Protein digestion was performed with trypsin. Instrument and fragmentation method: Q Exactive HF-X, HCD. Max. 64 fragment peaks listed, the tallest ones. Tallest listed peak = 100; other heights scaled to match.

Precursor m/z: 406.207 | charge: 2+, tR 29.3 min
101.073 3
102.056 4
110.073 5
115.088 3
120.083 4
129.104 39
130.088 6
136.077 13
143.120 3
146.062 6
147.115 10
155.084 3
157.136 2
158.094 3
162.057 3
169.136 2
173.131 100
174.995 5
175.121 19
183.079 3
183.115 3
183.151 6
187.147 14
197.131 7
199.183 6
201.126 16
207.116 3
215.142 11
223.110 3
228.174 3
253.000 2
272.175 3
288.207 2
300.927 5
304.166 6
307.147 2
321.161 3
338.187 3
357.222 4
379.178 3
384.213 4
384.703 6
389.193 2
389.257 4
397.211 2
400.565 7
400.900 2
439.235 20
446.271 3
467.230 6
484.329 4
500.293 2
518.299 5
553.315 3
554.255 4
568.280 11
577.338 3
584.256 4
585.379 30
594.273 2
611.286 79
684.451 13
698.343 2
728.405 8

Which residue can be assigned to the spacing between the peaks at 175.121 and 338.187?
Difference 163.066, in line with tyrosine (Y) (residue mass 163.063).

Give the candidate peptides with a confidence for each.
SLGDTYR, near certain

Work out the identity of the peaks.
136.077 [Imm-Y], 158.094 [y1-NH3], 173.131 [a2], 175.121 [y1], 183.115 [b2-H2O], 201.126 [b2], 321.161 [y2-NH3], 338.187 [y2], 439.235 [y3], 611.286 [y5]

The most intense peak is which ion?
The ion observed at m/z 173.131 is a2. It represents the first 2 residues (SL), charge 1+, minus CO.

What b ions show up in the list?
b2.

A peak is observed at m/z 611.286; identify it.
m/z 611.286: y5, the last 5 residues (GDTYR), charge 1+.

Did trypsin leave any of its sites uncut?
None present.